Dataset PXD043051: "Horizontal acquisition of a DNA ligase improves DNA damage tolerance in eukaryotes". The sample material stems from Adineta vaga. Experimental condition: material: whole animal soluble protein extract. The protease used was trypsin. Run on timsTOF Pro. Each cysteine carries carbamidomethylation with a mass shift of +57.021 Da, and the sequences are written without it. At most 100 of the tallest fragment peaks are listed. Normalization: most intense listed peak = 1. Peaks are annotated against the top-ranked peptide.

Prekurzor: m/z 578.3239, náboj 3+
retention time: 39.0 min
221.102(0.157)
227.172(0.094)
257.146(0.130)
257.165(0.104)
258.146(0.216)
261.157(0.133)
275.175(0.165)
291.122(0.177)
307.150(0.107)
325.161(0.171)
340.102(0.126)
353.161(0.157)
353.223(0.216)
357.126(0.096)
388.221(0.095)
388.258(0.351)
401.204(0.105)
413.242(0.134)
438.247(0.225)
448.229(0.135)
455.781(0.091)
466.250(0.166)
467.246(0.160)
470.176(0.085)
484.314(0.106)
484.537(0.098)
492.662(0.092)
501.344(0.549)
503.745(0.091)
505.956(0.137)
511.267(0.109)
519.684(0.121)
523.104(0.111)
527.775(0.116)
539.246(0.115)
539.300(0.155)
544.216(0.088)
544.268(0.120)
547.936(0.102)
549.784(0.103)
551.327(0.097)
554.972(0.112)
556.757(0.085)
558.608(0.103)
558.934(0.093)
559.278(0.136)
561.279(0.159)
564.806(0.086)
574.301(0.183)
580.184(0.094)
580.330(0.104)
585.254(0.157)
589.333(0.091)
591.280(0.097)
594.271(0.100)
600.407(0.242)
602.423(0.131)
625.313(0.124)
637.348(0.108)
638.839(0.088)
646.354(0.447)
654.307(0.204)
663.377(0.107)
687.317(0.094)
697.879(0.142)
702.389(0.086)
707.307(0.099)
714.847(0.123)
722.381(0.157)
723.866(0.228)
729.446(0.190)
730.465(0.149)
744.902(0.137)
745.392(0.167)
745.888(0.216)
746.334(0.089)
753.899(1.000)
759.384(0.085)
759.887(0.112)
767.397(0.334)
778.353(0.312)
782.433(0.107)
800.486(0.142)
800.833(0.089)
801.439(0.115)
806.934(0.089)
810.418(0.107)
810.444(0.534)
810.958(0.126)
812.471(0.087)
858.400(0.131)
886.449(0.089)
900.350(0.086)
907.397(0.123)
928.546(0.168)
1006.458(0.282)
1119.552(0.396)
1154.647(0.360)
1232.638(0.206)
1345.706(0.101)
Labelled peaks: {"275.18": "y2 +QK", "388.26": "y3 +I", "501.34": "y4 +I", "600.41": "y5 +V", "729.45": "y6 +E", "800.49": "y7 +A", "928.55": "y8 +Q", "1154.65": "y10 +PE", "646.35": "y11++ +H", "753.90": "y13++ +NT", "810.44": "y14++ +I", "227.17": "b2 +LI", "467.25": "b8++", "1232.64": "b11 +AEV", "1345.71": "b12 +I", "258.15": "y2-NH3", "484.31": "y4-NH3", "455.78": "y8-H2O++", "637.35": "y11-H2O++", "744.90": "y13-H2O++", "745.39": "y13-NH3++", "801.44": "y14-H2O++", "413.24": "internal-AEVI", "654.31": "internal-PEQAEV", "745.89": "y13-NH3++ isotope"}
Likeliest peptide: LINTHPEQAEVIIQK
How sure: high, 99%
Not ruled out: n/a
Mods: none
Elemental formula: C77H129N21O24
Matched intensity: 39%
Backbone bonds with an ion: 11 of 14
Neutral mass: 1731.950 Da
Residues whose order the peaks leave open: N3-T4, P6-E7, Q14-K15